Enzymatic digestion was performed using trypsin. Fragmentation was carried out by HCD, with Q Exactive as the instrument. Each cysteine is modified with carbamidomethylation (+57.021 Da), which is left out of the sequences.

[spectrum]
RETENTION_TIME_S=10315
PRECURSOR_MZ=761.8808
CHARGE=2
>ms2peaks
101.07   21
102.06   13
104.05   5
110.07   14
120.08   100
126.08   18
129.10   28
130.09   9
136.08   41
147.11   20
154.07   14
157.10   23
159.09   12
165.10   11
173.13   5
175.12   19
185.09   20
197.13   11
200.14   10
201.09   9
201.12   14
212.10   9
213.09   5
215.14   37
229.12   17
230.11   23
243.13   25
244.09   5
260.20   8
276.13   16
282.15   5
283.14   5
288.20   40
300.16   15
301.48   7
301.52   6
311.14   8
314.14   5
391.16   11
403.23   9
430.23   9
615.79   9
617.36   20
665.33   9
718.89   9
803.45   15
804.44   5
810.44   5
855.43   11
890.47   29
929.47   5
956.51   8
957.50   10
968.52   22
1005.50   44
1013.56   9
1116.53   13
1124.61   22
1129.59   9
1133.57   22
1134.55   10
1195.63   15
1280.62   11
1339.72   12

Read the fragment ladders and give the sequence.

The precursor, m/z 761.8808 with charge state 2+, has neutral mass 1521.747 Da.

With water plus a proton (19.018) as the starting point, the y ladder from the C-terminus reads:
y1 175.12: +156.10 = R
y2 288.20: +113.08 = L/I
y3 403.23: +115.03 = D
y5 617.36: +214.13 = a gap that may be L/I + T (this step gives no order)
y6 803.45: +186.09 = W
y7 890.47: +87.02 = S
y8 1005.50: +115.03 = D
y9 1133.57: +128.07 = Q
y10 1280.62: +147.05 = F
Subtract the last y ion from the whole peptide (MH+): 242.13 = a gap that may be E + L/I, or K + N (this step gives no order)

Together the steps give <242.13>FQDSW<214.13>DLR, with each open stretch written as its mass. Each L may be isoleucine.

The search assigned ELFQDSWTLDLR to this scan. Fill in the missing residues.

242.13 = EL (calculated 242.127)
214.13 = TL (calculated 214.132)
Peptide mass: 1521.746 Da (calculated).

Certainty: 99%
Explained peaks:
101.07 → immonium Q
102.06 → a1+
120.08 → immonium F
159.09 → immonium W
175.12 → y1+
201.12 → LD-CO internal
215.14 → a2+
229.12 → LD internal
243.13 → b2+
244.09 → QD internal
288.20 → y2+
391.16 → FQD internal
403.23 → y3+
617.36 → y5+
803.45 → y6+
890.47 → y7+
1005.50 → y8+
1116.53 → y9-NH3+
1133.57 → y9+
1280.62 → y10+